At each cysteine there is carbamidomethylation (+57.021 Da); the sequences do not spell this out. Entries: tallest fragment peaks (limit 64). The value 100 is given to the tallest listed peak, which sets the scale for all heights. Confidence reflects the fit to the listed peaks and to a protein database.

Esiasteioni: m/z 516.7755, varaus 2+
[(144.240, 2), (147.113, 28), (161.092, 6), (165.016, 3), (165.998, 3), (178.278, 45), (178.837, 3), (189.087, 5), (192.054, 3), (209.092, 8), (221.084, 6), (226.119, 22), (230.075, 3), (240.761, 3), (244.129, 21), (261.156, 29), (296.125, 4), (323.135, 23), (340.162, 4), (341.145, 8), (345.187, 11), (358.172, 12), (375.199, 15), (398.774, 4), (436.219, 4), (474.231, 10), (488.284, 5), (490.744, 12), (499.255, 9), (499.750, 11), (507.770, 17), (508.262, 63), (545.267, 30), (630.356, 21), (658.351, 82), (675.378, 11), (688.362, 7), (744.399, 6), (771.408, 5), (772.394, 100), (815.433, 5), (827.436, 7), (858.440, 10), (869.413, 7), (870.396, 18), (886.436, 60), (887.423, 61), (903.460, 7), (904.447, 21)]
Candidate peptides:
1) STREALNNK	99%
Calculated mass: 1031.5360 Da
Share of listed intensity explained: 64%
Bond coverage: 7 of 8
Observed mass: 1031.536 Da
Ions assigned:
mz,ion
147.11,y1
161.09,a2
189.09,b2
244.13,y2-17
261.16,y2
345.19,b3
358.17,y3-17
375.20,y3
474.23,b4
488.28,y4
507.77,precursor-18^2+
508.26,precursor-17^2+
545.27,b5
630.36,a6
658.35,b6
688.36,y6
744.40,a7
772.39,b7
827.44,y7-17
858.44,a8
869.41,b8-17
886.44,b8

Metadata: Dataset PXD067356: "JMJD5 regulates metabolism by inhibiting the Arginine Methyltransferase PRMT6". The study covers Homo sapiens and Mus musculus. Sample details: genotype: JMJD5 wild type. Digestion was done with trypsin. The measurements used Orbitrap Fusion Lumos as the mass spectrometer and HCD for fragmentation.